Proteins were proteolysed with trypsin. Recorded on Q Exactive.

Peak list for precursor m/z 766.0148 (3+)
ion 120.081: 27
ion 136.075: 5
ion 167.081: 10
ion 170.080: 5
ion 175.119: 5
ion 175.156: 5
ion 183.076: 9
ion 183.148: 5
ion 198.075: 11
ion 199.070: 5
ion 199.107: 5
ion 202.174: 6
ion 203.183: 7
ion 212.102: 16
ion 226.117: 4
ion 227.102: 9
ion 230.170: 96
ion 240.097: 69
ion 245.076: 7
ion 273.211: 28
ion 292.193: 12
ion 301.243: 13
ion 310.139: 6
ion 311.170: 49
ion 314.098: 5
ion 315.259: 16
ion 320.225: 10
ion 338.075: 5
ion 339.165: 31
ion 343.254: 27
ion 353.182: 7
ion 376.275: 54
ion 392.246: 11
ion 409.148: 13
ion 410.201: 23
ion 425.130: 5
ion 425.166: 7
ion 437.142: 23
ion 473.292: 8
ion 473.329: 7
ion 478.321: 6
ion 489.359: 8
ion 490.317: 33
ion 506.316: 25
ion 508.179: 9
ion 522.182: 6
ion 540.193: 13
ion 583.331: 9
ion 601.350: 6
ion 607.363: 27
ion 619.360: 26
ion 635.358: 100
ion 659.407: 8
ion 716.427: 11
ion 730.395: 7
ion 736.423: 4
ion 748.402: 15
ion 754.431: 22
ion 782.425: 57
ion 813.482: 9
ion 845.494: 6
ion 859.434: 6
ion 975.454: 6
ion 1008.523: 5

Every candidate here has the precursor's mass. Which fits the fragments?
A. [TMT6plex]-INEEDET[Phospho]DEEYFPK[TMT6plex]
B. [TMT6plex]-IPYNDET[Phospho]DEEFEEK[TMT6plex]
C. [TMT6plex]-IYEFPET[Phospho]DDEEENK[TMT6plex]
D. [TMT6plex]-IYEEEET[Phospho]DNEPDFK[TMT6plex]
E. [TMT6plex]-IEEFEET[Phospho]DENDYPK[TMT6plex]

C. Matches (b and y ions) = 3 for A, 2 for B, 9 for C, 4 for D and 5 for E.

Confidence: very strong
Fragment ions:
120.08,imm(F)
136.08,imm(Y)
199.11,int PE-CO
227.10,int PE
230.17,tag ion
245.08,int DE
315.26,a1
343.25,b1
376.28,y1
473.29,y2-NH3
478.32,a2
490.32,y2
506.32,b2
601.35,y3-H2O
607.36,a3
619.36,y3
635.36,b3
730.40,y4-H2O
748.40,y4
754.43,a4
782.43,b4
859.43,y5-H2O
1008.52,b6